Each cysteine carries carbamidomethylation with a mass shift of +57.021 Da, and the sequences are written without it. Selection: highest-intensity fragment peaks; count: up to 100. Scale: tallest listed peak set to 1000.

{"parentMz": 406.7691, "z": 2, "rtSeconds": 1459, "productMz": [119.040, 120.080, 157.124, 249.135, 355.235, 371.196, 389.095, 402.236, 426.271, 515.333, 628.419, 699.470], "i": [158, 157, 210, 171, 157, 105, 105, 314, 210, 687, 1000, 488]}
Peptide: AILQLVR
Conf.: low
Runners-up: ALLQLVR (low); LALLQVR (very low)
Observed mass: 811.524 Da
Ions assigned for the leading candidate:
int. ILQ	355.235
b4	426.271
y4	515.333
y5	628.419

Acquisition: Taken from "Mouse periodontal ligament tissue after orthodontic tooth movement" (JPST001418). Species of origin: Mus musculus. Conditions of this sample: strain: C57BL/6J; material: periodontal ligament, mesial side (compression); treatment: orthodontic tooth movement (Ni-Ti coil spring, 25 gf); time: 14 days. Digestion enzyme: trypsin. Analysis was carried out on TripleTOF 5600.